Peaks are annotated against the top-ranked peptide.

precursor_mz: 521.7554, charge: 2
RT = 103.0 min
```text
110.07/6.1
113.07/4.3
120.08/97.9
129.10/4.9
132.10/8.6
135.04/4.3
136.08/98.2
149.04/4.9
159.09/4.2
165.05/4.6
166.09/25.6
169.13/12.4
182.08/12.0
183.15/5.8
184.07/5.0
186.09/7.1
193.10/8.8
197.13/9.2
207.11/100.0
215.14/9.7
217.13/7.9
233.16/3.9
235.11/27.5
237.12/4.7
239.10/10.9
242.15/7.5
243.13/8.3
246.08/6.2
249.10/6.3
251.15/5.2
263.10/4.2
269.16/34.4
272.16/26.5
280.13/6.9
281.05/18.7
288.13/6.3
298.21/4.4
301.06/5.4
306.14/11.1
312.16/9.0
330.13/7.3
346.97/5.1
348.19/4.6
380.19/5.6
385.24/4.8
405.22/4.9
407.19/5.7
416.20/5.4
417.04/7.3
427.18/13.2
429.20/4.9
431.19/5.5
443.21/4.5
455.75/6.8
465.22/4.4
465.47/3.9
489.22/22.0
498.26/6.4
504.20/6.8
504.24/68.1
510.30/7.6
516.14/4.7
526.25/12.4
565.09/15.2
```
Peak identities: y1 +F 166.09, y2 +N 280.13, b2 +AY 235.11, b3 +L 348.19, b4 +G 405.22, y2-NH3 263.10, a2 207.11, int. AN 186.09, immonium F 120.08, immonium Y 136.08
Rank 1: AYLGVGMANF
Confidence: 0.98
Modified residues: none
Theoretical neutral mass: 1041.4954 Da
Mass error: +0.9 ppm
Matched intensity: 43%
Bonds covered: 5 of 9
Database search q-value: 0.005
Source protein: Urea transporter 1 (SLC14A1, Q13336)
Location: 320-329
Protein's organism: Homo sapiens
Precursor neutral mass: 1041.496 Da
Order not fixed by the main ion series: A1-Y2, V5-A8

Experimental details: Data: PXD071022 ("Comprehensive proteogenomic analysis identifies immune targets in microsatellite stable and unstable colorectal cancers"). Sample: Homo sapiens. Frozen tumour tissue was homogenised and lysed in CHAPS. MHC I complexes were immunoprecipitated with W6/32, eluted with acid and peptides desalted on C18 stage tips. Runs used a nanoLC Aurora 25 cm C18 column with a 106 min gradient on an Orbitrap Ascend in DDA mode. The sample: material: primary tumor tissue (large intestine); clinical group: colorectal adenocarcinoma; extract: HLA class I peptides (W6/32 immunoprecipitation). Digestion: none; peptides measured without protease treatment. MS instrument: Orbitrap Ascend.